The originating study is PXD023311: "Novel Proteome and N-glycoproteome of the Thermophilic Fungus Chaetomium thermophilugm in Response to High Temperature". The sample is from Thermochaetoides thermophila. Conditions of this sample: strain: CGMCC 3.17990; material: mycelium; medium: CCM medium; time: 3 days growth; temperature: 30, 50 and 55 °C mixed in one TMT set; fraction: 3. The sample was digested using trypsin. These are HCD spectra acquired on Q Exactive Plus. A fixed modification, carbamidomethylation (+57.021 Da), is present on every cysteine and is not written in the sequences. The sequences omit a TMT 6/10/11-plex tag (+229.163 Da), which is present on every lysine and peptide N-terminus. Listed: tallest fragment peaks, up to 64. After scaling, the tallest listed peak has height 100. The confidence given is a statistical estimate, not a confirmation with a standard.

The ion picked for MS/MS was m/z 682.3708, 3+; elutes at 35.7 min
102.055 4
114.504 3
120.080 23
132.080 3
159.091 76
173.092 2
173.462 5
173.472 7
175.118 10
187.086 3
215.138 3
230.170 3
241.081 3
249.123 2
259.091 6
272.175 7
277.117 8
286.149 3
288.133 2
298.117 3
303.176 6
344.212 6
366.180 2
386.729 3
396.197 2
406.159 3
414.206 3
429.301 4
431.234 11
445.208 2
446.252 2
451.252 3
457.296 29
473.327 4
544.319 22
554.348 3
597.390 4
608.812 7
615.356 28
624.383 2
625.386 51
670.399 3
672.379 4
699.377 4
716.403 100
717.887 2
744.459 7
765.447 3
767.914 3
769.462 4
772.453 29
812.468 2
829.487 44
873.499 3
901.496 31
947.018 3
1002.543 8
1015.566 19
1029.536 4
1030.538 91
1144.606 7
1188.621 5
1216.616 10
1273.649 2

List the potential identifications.
- NLPAFEEWITALQQR (high)

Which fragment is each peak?
  102.055 imm. E
  120.080 imm. F
  159.091 imm. W
  173.092 internal TA
  175.118 y1
  215.138 internal IT
  230.170 tag ion
  241.081 internal EE-H2O
  249.123 internal FE-CO
  259.091 internal EE
  277.117 internal FE
  286.149 y2-NH3
  303.176 y2
  344.212 b1
  406.159 internal FEE
  414.206 y3-NH3
  429.301 a2
  431.234 y3
  445.208 internal PAFE
  457.296 b2
  544.319 y4
  554.348 b3
  597.390 a4
  615.356 y5
  625.386 b4
  699.377 y6-NH3
  716.403 y6
  744.459 a5
  772.453 b5
  812.468 y7-NH3
  829.487 y7
  873.499 a6
  901.496 b6
  1002.543 a7
  1015.566 y8
  1030.538 b7
  1144.606 y9
  1188.621 a8
  1216.616 b8
  1273.649 y10

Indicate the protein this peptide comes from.
Peptidase C14 caspase domain-containing protein (CTHT_0013640, G0S1H7, Chaetomium thermophilum), residues 368 to 382.

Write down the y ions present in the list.
y1, y2, y3, y4, y5, y6, y7, y8, y9 and y10.

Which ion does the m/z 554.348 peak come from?
The ion b3 accounts for m/z 554.348: the first 3 residues (NLP), charge 1+.

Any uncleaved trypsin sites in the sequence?
Zero missed sites.